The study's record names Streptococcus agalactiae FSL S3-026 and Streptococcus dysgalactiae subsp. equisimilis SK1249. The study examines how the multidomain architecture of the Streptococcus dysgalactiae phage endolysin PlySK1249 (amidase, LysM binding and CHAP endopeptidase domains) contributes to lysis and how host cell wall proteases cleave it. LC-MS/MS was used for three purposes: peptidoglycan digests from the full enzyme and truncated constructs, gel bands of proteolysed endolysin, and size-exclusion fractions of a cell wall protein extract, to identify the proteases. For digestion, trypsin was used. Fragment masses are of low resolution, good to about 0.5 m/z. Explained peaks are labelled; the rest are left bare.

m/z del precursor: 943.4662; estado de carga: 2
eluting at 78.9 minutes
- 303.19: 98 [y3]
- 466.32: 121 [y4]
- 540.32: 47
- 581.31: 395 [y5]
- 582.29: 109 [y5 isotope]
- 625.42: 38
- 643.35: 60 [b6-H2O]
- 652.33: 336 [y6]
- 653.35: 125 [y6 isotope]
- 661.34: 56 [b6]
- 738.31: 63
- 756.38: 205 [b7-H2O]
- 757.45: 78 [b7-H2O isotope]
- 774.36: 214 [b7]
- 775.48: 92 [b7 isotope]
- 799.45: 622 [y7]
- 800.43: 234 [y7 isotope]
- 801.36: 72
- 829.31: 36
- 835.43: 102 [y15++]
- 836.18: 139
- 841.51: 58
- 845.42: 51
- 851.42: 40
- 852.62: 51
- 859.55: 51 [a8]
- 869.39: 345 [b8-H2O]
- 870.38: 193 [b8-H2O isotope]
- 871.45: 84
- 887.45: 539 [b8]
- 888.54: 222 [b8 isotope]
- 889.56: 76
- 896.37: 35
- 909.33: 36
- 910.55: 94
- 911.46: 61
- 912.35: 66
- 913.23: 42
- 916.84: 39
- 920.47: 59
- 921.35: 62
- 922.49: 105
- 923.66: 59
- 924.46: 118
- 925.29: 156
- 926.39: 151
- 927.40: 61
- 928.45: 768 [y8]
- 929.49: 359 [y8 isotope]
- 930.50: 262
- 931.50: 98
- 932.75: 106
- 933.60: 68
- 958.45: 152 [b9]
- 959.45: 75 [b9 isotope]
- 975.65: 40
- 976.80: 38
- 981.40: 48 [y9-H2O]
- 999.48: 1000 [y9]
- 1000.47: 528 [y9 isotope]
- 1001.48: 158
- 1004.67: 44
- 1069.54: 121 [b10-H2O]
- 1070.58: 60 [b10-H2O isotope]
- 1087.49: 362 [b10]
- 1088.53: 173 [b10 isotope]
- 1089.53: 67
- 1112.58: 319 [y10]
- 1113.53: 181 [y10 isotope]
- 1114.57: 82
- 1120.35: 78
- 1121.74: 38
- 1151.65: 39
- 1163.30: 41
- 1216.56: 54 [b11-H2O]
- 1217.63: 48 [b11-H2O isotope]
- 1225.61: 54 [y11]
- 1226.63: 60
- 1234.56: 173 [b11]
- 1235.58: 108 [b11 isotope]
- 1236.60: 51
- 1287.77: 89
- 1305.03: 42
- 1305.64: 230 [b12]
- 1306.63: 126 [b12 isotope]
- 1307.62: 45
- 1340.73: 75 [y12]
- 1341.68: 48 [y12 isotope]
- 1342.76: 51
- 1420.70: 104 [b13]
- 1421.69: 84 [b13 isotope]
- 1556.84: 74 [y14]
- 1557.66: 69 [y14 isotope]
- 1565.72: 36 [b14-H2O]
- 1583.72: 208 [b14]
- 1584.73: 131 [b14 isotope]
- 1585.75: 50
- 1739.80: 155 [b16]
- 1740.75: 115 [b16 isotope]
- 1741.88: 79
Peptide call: SEISEDLIAEFADYGVK
Assignment confidence: very likely
Molecular formula: C84H128N18O31
Calculated mass: 1884.8993 Da
Share of listed intensity explained: 74%
Bond coverage: 13 of 16
Observed mass: 1884.918 Da
Order not shown by the fragments: S1-E2, S4-E5, G15-V16